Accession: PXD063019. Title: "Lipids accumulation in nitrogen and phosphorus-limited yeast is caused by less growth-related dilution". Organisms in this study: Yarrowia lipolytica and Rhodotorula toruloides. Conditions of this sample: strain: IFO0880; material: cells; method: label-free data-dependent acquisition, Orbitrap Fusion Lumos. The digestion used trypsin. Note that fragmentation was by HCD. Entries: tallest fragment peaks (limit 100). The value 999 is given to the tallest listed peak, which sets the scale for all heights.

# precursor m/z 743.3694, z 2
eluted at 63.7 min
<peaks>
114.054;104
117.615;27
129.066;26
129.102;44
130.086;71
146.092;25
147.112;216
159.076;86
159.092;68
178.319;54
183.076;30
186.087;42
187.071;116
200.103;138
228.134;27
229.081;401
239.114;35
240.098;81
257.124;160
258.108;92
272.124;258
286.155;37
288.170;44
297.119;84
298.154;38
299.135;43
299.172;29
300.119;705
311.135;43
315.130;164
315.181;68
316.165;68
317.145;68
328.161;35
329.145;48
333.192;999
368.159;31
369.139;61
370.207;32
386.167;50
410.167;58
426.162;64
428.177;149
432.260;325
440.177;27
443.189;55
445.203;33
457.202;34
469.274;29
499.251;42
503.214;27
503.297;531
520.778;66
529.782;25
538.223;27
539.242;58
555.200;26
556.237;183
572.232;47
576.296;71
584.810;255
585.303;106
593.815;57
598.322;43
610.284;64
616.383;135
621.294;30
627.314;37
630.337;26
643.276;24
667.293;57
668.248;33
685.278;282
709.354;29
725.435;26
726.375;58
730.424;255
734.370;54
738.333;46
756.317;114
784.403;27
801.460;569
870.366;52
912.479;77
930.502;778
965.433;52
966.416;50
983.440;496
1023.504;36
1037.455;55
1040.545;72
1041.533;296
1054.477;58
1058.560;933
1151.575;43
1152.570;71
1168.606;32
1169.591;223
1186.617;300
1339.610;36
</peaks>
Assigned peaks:
* 147.112 = y1+
* 333.192 = y2+
* 432.260 = y3+
* 503.297 = y4+
* 616.383 = y5+
* 730.424 = y6+
* 801.460 = y7+
* 930.502 = y8+
* 1058.560 = y9+
* 529.782 = y9++
* 1186.617 = y10+
* 593.815 = y10++
* 114.054 = b1+
* 229.081 = b2+
* 300.119 = b3+
* 428.177 = b4+
* 556.237 = b5+
* 685.278 = b6+
* 756.317 = b7+
* 870.366 = b8+
* 983.440 = b9+
* 1054.477 = b10+
* 129.102 = y1-H2O+
* 130.086 = y1-NH3+
* 315.181 = y2-H2O+
* 316.165 = y2-NH3+
* 1040.545 = y9-H2O+
* 1041.533 = y9-NH3+
* 520.778 = y9-H2O++
* 1168.606 = y10-H2O+
* 1169.591 = y10-NH3+
* 584.810 = y10-H2O++
* 585.303 = y10-NH3++
* 410.167 = b4-H2O+
* 538.223 = b5-H2O+
* 668.248 = b6-NH3+
* 965.433 = b9-H2O+
* 966.416 = b9-NH3+
* 1037.455 = b10-NH3+
* 272.124 = a3+
* 734.370 = precursor-H2O++
* 159.076 = int DA-CO
* 186.087 = int AN
* 187.071 = int DA
* 200.103 = int AQ
* 228.134 = int NI
* 240.098 = int QE-H2O
* 257.124 = int QQ
* 258.108 = int QE
* 286.155 = int VW
* 299.172 = int ANI
* 311.135 = int QEA-H2O
* 315.130 = int DAQ
* 328.161 = int AQQ
* 329.145 = int QEA
* 368.159 = int QQE-H2O
* 370.207 = int ANIA
* 386.167 = int QQE
* 443.189 = int DAQQ
* 457.202 = int AQQE
* 159.092 = immonium W
Sequence: [+42.0106]-ADAQQEANIAVWK - 0.99
Calculated monoisotopic mass: 1484.7260 Da; Precursor mass error: -1.2 ppm; Order taken from the database: none